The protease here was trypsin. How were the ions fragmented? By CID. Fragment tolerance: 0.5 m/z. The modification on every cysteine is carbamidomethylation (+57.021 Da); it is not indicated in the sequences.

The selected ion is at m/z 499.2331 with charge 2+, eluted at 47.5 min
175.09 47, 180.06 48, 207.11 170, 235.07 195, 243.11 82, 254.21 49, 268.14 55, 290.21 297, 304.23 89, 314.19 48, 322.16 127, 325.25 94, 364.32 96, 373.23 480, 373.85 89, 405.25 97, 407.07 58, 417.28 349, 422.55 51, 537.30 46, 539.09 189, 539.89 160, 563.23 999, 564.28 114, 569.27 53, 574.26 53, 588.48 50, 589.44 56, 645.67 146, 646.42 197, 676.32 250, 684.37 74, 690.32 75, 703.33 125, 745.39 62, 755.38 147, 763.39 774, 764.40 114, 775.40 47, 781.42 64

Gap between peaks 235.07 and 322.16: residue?
The gap comes to 87.09. The residue that fits is serine (S), residue mass 87.03.

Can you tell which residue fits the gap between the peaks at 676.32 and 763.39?
The separation is 87.07, consistent with serine (S) at residue mass 87.03.

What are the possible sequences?
AYSIASDDR
Match probability: 99%
Alternative assignments: none

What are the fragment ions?
175.09 [y(1)], 207.11 [a(2)], 235.07 [b(2)], 290.21 [y(2)], 304.23 [b(3)-H2O], 322.16 [b(3)], 373.23 [y(7)-H2O++], 405.25 [y(3)], 417.28 [b(4)-H2O], 563.23 [y(5)], 564.28 [y(5) 13C], 676.32 [y(6)], 690.32 [b(7)-H2O], 745.39 [y(7)-H2O], 763.39 [y(7)], 764.40 [y(7) 13C]

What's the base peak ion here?
It is y(5) at m/z 563.23: the last 5 residues (ASDDR), charge 1+.

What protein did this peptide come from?
Phenol 2-monooxygenase (B9G79_07045, A0A1Z3N7A6, Bdellovibrio bacteriovorus), residues 58 to 66; number of other genes with the same peptide: 2.